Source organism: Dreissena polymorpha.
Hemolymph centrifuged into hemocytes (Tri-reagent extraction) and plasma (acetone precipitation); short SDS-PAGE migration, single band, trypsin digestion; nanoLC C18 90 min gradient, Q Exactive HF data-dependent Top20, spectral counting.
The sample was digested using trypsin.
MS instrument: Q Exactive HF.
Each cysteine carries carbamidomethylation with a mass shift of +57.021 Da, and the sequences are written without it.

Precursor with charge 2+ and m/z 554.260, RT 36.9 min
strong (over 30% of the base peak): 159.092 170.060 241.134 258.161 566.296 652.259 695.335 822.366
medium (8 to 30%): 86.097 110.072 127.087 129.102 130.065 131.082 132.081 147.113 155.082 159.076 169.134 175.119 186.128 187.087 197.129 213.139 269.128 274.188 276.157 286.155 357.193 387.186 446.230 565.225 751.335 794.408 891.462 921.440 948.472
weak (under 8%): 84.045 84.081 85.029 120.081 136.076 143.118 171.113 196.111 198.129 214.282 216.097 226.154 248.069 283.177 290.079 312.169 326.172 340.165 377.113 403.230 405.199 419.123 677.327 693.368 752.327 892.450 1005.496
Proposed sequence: WVAVSCEEK (0.99)
Mods: only the fixed ones | Calculated monoisotopic mass: 1106.5066 Da | Bond coverage: 8 of 8 | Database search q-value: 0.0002 | Order taken from the database: none
Annotation:
84.05 imm(E-H2O)
84.08 imm(K-NH3)
129.10 y1-H2O
147.11 y1
159.09 imm(W)
258.16 a2
276.16 y2
286.16 b2
357.19 b3
377.11 internal SCE
387.19 y3-H2O
405.20 y3
419.12 internal CEE
565.23 y4
652.26 y5
751.34 y6
822.37 y7
921.44 y8